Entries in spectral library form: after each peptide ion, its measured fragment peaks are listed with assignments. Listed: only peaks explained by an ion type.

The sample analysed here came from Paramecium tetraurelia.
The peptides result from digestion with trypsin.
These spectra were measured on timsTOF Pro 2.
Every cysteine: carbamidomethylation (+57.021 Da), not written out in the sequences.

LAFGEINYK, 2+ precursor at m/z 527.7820
84.045 3 imm. E-H2O
84.081 9 imm. K-NH3
86.097 100 imm. L/I
120.080 64 imm. F
129.102 15 y1-H2O
130.086 4 y1-NH3
136.075 28 imm. Y
147.112 6 y1
157.133 34 a2
177.101 4 internal-FG-CO
185.127 23 b2
191.117 5 internal-AF-CO
205.096 4 internal-FG
219.112 6 internal-AF
278.114 3 internal-NY
310.173 4 y2
334.137 6 internal-FGE
407.186 5 y3-NH3
424.217 11 y3
666.336 6 y5
723.363 24 y6
870.430 27 y7
941.462 8 y8
ID confidence: 99%

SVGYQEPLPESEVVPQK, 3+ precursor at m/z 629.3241
130.085 4 y1-NH3
136.075 18 imm. Y
147.112 8 y1
159.113 28 a2
187.107 5 b2
199.107 19 internal-EP-CO
221.090 8 internal-GY
226.118 19 b3-H2O
227.102 29 internal-EP
244.126 6 b3
258.108 6 internal-QE
258.143 6 y2-NH3
316.147 4 internal-SEV
372.222 91 y3
471.290 20 y4
542.244 11 internal-PESEV
570.358 12 y5
641.311 9 internal-PESEVV
664.289 24 b6
786.433 24 y7
915.471 10 y8
1012.523 100 y9
ID confidence: 99%